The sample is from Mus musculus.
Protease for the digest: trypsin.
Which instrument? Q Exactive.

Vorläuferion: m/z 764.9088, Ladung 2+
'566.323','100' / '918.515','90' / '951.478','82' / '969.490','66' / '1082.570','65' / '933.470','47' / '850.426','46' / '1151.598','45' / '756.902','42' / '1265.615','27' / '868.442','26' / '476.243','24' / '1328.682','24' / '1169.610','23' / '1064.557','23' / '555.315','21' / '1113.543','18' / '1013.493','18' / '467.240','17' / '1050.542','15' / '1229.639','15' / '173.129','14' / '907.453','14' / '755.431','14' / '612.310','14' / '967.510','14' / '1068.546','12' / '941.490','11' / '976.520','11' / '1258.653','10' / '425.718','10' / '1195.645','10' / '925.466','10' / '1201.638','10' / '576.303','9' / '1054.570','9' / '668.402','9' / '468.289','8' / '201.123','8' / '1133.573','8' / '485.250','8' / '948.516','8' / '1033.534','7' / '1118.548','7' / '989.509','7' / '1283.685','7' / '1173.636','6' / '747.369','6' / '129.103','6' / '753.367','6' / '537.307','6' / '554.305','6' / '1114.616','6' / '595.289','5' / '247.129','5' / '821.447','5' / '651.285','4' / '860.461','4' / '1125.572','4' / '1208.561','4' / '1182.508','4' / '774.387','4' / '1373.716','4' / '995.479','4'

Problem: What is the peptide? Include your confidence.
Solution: TVPKEISPDTTLLD (99%)

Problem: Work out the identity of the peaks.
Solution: 173.129 a2, 201.123 b2, 247.129 y2, 537.307 b5-H2O, 555.315 b5, 576.303 b11-H2O^2+, 668.402 b6, 755.431 b7, 774.387 y7, 967.510 b9, 1050.542 b10-H2O, 1068.546 b10, 1151.598 b11-H2O, 1169.610 b11, 1328.682 y12

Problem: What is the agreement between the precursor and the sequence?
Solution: The theoretical m/z is 764.9089, which gives an error of -0.1 ppm.